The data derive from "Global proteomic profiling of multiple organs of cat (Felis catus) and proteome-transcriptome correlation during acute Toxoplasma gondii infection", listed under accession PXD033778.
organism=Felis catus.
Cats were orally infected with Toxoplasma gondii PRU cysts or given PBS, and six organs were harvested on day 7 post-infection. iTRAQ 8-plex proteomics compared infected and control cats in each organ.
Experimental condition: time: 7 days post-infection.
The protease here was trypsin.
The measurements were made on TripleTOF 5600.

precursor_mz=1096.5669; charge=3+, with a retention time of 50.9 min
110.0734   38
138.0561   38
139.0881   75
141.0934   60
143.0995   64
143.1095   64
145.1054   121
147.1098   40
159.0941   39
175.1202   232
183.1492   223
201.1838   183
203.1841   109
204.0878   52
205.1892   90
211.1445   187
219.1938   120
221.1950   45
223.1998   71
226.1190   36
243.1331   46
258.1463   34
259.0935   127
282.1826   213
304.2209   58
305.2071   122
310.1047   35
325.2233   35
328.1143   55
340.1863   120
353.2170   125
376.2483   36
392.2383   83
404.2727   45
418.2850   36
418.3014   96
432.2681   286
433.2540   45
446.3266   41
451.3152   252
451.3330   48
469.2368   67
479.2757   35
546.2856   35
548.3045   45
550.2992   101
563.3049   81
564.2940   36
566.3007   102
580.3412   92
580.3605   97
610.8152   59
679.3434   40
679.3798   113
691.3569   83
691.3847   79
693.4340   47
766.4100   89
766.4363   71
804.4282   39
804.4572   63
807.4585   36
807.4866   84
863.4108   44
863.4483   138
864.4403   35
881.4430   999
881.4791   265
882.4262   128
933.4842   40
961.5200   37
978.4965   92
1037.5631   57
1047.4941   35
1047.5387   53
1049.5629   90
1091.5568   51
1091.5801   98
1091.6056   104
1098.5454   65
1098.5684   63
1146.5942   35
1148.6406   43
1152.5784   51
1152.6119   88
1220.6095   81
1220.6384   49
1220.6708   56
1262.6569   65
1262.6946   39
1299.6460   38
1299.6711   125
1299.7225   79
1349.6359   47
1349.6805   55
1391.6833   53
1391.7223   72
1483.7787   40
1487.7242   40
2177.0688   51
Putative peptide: [+304.2054]-SSSLSDPLEESSPIAAIFDTENLEK[+304.2054]
How sure: high, 99%
Mods: an iTRAQ 8-plex tag on the N-terminus and an iTRAQ 8-plex tag on K25
Calculated monoisotopic mass: 3286.6918 Da
Precursor error: -3.9 ppm
Bond coverage: 18 of 24
Source protein: SH3 domain-containing protein (DSP, A0ABI7XPD1)
Location: 2615-2639
Order not fixed by the main ion series: S11-A15, A16-I17, T20-E21
Annotation:
- 340.1863: internal PLE
- 353.2170: internal PIAA
- 392.2383: b1
- 451.3152: y1
- 479.2757: b2
- 548.3045: b3-18
- 566.3007: b3
- 580.3605: y2
- 679.3798: b4
- 693.4340: y3
- 766.4363: b5
- 807.4866: y4
- 863.4483: b6-18
- 881.4430: b6
- 961.5200: y15-17^2
- 978.4965: b7
- 1037.5631: y6
- 1091.5801: b8
- 1146.5942: y18-18^2
- 1152.6119: y7
- 1220.6384: b9
- 1299.6711: y8
- 1349.6805: b10
- 1483.7787: y10